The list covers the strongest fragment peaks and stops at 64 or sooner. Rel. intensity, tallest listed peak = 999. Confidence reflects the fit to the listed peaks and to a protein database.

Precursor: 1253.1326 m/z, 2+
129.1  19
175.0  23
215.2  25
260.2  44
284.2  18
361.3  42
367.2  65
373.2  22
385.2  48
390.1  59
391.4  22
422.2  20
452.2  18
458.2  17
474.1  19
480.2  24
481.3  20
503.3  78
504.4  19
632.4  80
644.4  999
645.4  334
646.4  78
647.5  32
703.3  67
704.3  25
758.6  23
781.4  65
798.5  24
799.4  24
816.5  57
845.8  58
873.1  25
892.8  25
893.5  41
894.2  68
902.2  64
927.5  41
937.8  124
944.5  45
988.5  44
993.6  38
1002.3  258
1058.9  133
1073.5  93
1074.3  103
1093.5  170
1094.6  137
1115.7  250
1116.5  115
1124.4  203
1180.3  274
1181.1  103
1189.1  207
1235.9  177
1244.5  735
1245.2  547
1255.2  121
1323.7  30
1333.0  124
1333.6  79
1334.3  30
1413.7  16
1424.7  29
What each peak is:
129.1: y1-H2O
373.2: y3-NH3
390.1: y3
503.3: y4
504.4: y4 isotope
632.4: y5
703.3: y6
704.3: y6 isotope
781.4: b7-NH3
816.5: y7
927.5: y8-NH3
937.8: b17++
944.5: y8
1002.3: b18++
1058.9: b19++
1073.5: y19++
1093.5: b10
1094.6: b10 isotope
1124.4: y20++
1244.5: precursor-H2O++
1323.7: b12
1424.7: b13
First choice: EETPGQRPVVTETHQLAELNEK
Probability: 99%
Molecular formula: C106H173N31O39
Calculated mass: 2504.2507 Da
Backbone bonds with an ion: 11 of 21
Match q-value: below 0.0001
Protein's organism: Mus musculus

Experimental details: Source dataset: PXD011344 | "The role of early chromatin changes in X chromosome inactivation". Taxonomy: Mus musculus. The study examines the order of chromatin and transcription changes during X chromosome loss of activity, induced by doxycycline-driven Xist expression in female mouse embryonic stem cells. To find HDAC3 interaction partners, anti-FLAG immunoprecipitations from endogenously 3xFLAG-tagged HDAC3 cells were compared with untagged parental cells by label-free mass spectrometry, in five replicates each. Conditions of this sample: strain: TX1072 female embryonic stem cell line or derived clone; material: embryonic stem cell nuclear extract; extract: anti-FLAG immunoprecipitation, on-bead digest. The digestion used trypsin. Instrument used: Orbitrap Fusion. Fragmentation used: HCD. Fragment m/z values are accurate only to about 0.5.